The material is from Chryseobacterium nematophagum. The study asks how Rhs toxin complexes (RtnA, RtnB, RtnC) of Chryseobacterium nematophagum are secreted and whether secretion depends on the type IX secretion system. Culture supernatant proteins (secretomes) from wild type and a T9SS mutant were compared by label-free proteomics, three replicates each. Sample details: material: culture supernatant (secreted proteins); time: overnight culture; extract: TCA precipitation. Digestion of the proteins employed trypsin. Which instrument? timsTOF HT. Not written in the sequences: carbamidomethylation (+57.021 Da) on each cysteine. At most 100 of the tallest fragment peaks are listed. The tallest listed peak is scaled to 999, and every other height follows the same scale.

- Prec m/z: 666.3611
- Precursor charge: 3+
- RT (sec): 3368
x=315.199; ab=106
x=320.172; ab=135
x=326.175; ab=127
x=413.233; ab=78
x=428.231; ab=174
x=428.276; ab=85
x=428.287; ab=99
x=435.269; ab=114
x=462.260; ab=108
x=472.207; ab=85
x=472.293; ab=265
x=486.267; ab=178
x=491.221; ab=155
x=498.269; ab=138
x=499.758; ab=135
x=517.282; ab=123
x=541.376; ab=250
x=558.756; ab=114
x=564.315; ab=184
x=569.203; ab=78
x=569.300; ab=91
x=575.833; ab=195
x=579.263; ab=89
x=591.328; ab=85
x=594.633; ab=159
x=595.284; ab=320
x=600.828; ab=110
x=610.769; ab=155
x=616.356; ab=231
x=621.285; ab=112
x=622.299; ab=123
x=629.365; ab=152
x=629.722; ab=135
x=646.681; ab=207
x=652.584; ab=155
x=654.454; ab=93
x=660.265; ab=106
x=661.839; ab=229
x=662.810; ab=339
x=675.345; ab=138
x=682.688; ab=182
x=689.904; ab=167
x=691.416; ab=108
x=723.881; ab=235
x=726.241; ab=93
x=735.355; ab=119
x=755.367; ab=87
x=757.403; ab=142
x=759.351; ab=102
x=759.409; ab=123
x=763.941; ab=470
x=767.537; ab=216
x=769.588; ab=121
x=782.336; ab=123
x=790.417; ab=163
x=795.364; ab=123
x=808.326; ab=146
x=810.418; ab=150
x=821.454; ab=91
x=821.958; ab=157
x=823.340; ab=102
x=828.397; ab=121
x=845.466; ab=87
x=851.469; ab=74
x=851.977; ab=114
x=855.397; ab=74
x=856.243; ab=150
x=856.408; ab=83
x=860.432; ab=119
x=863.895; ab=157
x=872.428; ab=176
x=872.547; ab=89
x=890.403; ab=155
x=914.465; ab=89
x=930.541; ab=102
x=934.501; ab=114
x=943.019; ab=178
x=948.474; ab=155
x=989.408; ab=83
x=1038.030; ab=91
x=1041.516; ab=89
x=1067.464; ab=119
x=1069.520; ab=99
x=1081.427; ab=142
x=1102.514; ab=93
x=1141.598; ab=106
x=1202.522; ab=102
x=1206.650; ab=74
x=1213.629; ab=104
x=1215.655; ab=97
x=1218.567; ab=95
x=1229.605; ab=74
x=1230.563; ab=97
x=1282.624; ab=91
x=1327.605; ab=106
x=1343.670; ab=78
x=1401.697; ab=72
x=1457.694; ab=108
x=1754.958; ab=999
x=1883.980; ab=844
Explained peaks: 315.20 is y3 +PAK; 428.29 is y4 +I; 541.38 is y5 +L; 654.45 is y6 +L; 767.54 is y7 +L; 689.90 is y11²⁺; 1754.96 is y14 +NDF; 1883.98 is y15 +E; 472.21 is b4; 782.34 is b6 +FY; 1067.46 is b8 +RE; 1230.56 is b9 +Y
Top candidate: IENDFYREYLLLIPAK (confidence 99%)
Calculated mass: 1996.0670 Da; Matched intensity: 21%; Cleavages seen: 11 of 15; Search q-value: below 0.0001; Protein: Uncharacterized protein (D1632_10245, A0A3M7LCL7); Taxon: Chryseobacterium nematophagum; Observed mass: 1996.061 Da